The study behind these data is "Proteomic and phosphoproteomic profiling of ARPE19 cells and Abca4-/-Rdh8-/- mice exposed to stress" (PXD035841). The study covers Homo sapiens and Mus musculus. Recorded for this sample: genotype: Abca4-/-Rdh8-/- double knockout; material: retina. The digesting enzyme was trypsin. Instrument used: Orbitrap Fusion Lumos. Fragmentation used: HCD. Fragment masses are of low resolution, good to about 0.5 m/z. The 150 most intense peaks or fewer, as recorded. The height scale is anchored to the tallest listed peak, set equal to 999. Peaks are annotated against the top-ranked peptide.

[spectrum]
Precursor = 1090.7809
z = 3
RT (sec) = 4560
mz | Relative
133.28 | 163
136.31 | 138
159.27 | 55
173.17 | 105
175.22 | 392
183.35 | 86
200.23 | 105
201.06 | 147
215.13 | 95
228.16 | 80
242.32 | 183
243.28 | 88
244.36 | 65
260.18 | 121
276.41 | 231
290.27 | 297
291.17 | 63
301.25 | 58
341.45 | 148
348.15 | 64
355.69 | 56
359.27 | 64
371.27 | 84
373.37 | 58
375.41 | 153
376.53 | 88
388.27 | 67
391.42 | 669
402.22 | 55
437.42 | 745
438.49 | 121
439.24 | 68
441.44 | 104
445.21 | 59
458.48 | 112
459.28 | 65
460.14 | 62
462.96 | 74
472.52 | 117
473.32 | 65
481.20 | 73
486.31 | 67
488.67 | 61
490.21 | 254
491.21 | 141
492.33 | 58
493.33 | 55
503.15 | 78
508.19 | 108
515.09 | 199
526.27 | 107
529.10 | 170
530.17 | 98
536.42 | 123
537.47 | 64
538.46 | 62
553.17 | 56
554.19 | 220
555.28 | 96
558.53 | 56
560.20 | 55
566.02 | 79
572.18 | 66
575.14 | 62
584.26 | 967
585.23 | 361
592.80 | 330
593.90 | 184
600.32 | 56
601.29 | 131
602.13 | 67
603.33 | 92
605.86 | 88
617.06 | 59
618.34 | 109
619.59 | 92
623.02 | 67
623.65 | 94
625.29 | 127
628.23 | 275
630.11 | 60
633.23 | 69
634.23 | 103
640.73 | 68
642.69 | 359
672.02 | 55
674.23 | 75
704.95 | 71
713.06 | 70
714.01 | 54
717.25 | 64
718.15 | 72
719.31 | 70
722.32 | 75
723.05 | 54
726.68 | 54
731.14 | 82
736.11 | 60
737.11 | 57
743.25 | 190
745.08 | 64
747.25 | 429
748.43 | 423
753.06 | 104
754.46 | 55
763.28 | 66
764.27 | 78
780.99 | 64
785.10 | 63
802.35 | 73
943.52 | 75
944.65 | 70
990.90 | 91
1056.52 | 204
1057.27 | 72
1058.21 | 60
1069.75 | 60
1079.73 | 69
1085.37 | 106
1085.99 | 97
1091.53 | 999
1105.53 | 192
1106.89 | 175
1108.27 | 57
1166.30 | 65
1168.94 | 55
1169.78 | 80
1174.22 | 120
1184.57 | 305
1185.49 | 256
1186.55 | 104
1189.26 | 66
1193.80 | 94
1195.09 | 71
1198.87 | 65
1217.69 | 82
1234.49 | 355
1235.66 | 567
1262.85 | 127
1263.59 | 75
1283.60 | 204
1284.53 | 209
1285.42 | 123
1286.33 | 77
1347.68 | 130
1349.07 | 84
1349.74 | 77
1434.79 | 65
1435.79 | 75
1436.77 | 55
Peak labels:
m/z 175.22: y1
m/z 290.27: y2
m/z 437.42: y3
m/z 584.26: y4
m/z 747.25: y5
m/z 1105.53: y8
m/z 1234.49: y9
m/z 1347.68: y10
m/z 1434.79: y11
m/z 628.23: b5
m/z 743.25: b6
m/z 943.52: b8
m/z 472.52: b8++
m/z 1056.52: b9
m/z 529.10: b9++
m/z 1184.57: b10
m/z 592.80: b10++
m/z 1283.60: b11
m/z 642.69: b11++
m/z 1262.85: b21++
m/z 136.31: imm Y
m/z 438.49: y3 iso1
m/z 585.23: y4 iso1
m/z 1185.49: b10 iso1
Candidate: DC(+57.02)NTHDSLLQVC(+57.02)DDYSLEDNEYFFDR
How sure: high, 99%
Mods: carbamidomethylation on C2 and carbamidomethylation on C12
Theoretical neutral mass: 3269.3190 Da
Precursor mass error: +0.6 ppm
Matched intensity: 34%
Backbone bonds with an ion: 15 of 25
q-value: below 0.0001
Observed mass: 3269.321 Da
Residues the ladder does not order: D1-H5, S7-L8, C12-Y15, D19-E21